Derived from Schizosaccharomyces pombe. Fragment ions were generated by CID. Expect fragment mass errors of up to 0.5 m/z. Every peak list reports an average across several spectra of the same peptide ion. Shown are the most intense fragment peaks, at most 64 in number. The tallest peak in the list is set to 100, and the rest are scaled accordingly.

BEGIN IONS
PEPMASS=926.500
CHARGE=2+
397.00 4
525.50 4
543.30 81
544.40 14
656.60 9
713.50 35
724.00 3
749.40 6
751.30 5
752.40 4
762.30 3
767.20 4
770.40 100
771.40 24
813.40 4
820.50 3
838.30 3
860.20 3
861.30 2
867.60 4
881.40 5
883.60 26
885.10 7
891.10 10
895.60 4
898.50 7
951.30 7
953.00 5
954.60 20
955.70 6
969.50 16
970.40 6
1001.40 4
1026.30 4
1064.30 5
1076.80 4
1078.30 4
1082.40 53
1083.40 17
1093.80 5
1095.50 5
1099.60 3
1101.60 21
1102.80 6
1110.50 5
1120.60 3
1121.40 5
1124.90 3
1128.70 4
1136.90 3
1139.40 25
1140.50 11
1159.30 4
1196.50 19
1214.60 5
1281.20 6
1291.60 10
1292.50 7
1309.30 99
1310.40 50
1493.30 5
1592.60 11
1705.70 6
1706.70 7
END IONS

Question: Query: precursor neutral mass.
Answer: The neutral mass is 1850.985 Da, from (m/z − 1.00728) × 2.

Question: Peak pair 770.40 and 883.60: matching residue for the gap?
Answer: A difference of 113.20 is observed; it matches leucine or isoleucine (L/I), residue mass 113.08.

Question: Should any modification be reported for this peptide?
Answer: The answer is no.

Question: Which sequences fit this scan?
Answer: {"YVMEDLFAIGGIPSVLK": "99%"}

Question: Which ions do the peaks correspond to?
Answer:
543.30 y5
544.40 y5 isotope
656.60 y6 or y13-H2O++
713.50 y7
751.30 b6
770.40 y8
771.40 y8 isotope
883.60 y9
898.50 b7
951.30 b8-H2O
954.60 y10
955.70 y10 isotope
969.50 b8
970.40 b8 isotope
1082.40 b9
1083.40 b9 isotope
1101.60 y11
1121.40 b10-H2O
1139.40 b10
1140.50 b10 isotope
1196.50 b11
1214.60 y12
1291.60 b12-H2O
1292.50 b12-H2O isotope
1309.30 b12
1310.40 b12 isotope
1592.60 b15
1705.70 b16
1706.70 b16 isotope

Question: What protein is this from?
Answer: Dihydroxy-acid dehydratase, mitochondrial (SPAC17G8.06c, Q10318), residues 350 to 366.

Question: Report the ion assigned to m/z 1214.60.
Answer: The ion observed at m/z 1214.60 is y12. It represents the last 12 residues (LFAIGGIPSVLK), charge 1+.

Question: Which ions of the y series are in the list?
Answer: y5, y7, y8, y9, y10, y11 and y12.

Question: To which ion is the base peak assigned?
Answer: Peak m/z 770.40 -> y8: the last 8 residues (GGIPSVLK), charge 1+.